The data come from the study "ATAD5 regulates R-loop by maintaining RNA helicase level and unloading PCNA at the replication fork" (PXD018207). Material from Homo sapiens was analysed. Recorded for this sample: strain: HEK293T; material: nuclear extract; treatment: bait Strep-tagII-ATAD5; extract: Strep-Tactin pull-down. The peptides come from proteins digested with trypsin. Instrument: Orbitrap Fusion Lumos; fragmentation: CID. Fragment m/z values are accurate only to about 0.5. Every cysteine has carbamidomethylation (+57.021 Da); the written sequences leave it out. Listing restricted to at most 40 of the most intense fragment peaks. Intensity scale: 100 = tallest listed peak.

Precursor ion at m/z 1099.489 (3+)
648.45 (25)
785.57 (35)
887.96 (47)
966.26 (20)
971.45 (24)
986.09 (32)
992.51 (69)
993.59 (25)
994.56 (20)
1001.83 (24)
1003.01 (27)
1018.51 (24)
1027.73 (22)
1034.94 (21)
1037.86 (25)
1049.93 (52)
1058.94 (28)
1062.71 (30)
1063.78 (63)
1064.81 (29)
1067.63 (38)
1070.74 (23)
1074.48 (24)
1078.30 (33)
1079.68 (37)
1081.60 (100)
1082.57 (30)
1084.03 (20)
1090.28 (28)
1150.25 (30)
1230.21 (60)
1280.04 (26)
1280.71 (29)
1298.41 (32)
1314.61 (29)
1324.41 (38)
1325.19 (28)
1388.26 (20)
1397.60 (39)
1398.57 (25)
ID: not identified
Neutral mass: 3295.445 Da